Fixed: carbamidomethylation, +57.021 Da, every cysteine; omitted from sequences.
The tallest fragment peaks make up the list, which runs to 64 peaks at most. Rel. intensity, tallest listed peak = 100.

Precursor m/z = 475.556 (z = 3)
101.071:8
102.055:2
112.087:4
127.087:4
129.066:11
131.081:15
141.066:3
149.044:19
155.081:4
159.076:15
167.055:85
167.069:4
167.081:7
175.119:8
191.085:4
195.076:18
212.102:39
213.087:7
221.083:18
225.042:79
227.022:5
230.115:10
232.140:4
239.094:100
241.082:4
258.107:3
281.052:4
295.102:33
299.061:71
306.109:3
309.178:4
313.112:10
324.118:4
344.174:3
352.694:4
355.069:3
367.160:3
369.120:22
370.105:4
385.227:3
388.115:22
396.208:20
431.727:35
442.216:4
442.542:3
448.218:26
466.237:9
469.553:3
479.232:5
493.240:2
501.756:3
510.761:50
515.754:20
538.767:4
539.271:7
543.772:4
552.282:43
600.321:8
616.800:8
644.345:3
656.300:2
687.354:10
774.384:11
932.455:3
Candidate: QEM[Oxidation]ASASSSQR[Methyl]GR 0.90
PTMs: oxidation on M3 and methylation on R11 | Molecular formula: C53H93N21O23S | Calculated mass: 1423.6474 Da | Share of listed intensity explained: 24% | Taxon: Mus musculus | Precursor neutral mass: 1423.646 Da
Peak identities:
y1 175.119
y2 232.140
y5++ 309.178
y6++ 352.694
y7++ 396.208
y8++ 431.727
y10++ 510.761
b2 258.107
y3-NH3 385.227
y5-NH3 600.321
y6-NH3 687.354
y7-NH3 774.384
y9-NH3 932.455
y9-H2O++ 466.237
y10-H2O++ 501.756
b2-NH3 241.082
b3-NH3 388.115
a1 101.071
a2 230.115
precursor-H2O+++ 469.553
int M[Oxidation]AS 306.109
Imm-E 102.055
Imm-R-NH3 112.087

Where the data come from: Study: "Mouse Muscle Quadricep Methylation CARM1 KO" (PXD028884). Sample species: Mus musculus. Conditions of this sample: material: quadriceps muscle; genotype: CARM1 muscle knockout; extract: monomethyl arginine immunoaffinity enrichment. The digestion used trypsin. Fragmentation: HCD; instrument: Q Exactive HF.